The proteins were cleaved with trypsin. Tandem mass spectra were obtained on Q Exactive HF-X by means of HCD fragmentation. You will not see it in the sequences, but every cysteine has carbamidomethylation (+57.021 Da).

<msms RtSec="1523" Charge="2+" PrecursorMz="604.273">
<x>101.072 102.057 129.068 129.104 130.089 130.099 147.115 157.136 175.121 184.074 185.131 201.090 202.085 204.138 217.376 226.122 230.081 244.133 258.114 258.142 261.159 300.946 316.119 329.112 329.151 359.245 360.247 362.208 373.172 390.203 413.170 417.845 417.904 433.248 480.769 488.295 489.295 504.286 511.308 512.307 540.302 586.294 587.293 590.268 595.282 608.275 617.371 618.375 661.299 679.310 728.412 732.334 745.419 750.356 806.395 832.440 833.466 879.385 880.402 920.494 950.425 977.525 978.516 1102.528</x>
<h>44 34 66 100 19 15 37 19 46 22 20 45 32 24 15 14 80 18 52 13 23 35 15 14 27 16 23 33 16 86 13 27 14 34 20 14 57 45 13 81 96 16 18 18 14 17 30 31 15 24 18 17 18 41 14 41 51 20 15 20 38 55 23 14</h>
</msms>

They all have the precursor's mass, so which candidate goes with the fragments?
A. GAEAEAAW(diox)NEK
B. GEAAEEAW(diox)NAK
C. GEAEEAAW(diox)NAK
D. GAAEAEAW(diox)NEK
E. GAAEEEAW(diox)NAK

Option: A; peptide: GAEAEAAW(diox)NEK. b and y ions matched in the spectrum: 10 for A, 6 for B, 3 for C, 7 for D and 5 for E.

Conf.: 90%
Identified fragments:
- 101.072: a2
- 102.057: Imm-E
- 129.068: b2
- 129.104: y1-18
- 130.089: y1-17
- 147.115: y1
- 258.114: b3
- 258.142: y2-18
- 329.151: b4
- 373.172: y3-17
- 390.203: y3
- 590.268: y4-18
- 608.275: y4
- 661.299: y5-18
- 679.310: y5
- 732.334: y6-18
- 750.356: y6
- 879.385: y7
- 950.425: y8